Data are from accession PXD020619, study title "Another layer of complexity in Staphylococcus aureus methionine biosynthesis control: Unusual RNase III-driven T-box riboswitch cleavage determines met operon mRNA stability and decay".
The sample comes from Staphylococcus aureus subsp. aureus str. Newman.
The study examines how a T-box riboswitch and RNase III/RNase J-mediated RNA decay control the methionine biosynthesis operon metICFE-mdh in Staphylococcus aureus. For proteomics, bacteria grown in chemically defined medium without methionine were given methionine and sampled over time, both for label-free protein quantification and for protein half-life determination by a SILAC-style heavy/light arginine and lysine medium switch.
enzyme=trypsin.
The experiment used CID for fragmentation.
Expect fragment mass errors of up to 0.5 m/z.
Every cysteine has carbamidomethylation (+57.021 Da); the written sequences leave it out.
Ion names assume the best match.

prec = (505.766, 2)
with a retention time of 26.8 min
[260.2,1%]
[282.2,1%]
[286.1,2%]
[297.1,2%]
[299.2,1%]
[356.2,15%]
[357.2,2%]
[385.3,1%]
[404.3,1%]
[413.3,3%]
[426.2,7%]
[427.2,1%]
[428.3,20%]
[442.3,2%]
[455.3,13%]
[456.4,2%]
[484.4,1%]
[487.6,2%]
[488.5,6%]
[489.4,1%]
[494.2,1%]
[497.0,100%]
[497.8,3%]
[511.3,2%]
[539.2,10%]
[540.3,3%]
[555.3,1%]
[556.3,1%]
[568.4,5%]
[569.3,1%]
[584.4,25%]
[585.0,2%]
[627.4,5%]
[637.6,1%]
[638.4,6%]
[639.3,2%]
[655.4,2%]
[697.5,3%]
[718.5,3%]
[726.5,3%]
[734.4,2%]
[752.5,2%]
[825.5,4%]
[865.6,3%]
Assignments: 356.2 y3, 455.3 y4, 568.4 y5, 697.5 y6, 825.5 y7, 413.3 y7²⁺, 865.6 y8-NH3, 297.1 b3-NH3, 426.2 b4-NH3, 539.2 b5-NH3, 638.4 b6-NH3, 627.4 a6, 497.0 precursor-H2O²⁺, 357.2 y3 isotope, 427.2 b4-NH3 isotope, 456.4 y4 isotope, 540.3 b5-NH3 isotope, 569.3 y5 isotope, 639.3 b6-NH3 isotope
Ranking: {"QGQEIVGNR[+10.0083]": 0.99}
Molecular formula: C34[13C]6H69N11[15N]4O15; Calculated mass: 1009.5180 Da; Explained intensity: 68%; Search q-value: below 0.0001; Protein match: Protein RecA (recA, A6QGI4); Location: 232-240